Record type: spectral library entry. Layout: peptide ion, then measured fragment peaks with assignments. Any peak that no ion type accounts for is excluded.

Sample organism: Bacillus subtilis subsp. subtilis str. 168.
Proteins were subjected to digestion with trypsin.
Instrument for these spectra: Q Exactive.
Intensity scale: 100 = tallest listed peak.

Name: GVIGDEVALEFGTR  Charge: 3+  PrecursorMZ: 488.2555
[
- 102.056 | 18 (imm. E)
- 120.081 | 45 (imm. F)
- 129.103 | 100 (a2)
- 157.097 | 25 (b2)
- 157.134 | 12 (internal-AL-28)
- 158.093 | 11 (y1-17)
- 173.056 | 13 (internal-GD)
- 175.119 | 24 (y1)
- 185.129 | 11 (internal-AL)
- 201.123 | 9 (internal-EV-28)
- 215.140 | 9 (internal-LE-28)
- 229.118 | 6 (internal-EV)
- 243.134 | 8 (internal-LE)
- 245.078 | 11 (internal-DE)
- 270.180 | 7 (b3)
- 276.169 | 6 (y2)
- 286.140 | 13 (internal-IGD)
- 302.098 | 18 (internal-GDE)
- 333.188 | 51 (y3)
- 344.144 | 6 (internal-DEV)
- 401.169 | 7 (internal-GDEV)
- 415.184 | 11 (internal-IGDE)
- 463.234 | 8 (y4-17)
- 480.258 | 87 (y4)
- 571.271 | 5 (b6)
- 591.289 | 8 (y5-18)
- 609.301 | 74 (y5)
- 722.382 | 38 (y6)
- 793.421 | 51 (y7)
- 892.490 | 9 (y8)
]
Certainty: 0.99